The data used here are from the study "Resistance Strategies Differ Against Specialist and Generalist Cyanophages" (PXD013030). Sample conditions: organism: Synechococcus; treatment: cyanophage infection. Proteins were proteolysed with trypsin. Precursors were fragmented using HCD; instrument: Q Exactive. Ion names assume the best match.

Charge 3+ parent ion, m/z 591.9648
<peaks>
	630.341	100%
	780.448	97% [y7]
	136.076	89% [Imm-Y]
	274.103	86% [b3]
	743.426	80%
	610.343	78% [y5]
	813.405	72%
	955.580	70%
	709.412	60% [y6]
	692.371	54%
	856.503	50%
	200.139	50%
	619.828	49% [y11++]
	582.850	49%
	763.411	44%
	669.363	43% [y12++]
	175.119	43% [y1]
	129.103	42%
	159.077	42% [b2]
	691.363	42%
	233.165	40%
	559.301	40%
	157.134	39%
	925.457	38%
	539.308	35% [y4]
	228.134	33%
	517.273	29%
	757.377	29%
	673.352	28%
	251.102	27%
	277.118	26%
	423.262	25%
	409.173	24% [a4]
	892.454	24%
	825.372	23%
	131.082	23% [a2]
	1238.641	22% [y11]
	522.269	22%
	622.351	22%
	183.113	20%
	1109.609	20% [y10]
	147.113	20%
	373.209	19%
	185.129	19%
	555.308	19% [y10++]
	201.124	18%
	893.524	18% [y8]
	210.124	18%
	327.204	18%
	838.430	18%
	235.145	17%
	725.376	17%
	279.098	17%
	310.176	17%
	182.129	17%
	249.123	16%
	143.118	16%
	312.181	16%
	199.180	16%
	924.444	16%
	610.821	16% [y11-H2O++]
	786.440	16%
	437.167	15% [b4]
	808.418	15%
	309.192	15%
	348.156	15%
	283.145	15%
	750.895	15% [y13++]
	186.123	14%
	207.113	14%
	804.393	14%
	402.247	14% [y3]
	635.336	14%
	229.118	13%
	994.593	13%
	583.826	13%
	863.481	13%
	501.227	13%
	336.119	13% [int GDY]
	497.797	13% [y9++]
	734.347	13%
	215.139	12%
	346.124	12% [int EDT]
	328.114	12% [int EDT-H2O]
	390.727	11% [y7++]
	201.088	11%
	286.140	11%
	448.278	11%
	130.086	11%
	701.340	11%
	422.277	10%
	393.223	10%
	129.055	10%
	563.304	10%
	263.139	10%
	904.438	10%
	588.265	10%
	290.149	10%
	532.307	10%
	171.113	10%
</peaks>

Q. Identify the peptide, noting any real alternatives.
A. TGDYVEDTIAVAHNLR - confident

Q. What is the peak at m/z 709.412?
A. It is y6 at m/z 709.412: the last 6 residues (VAHNLR), charge 1+.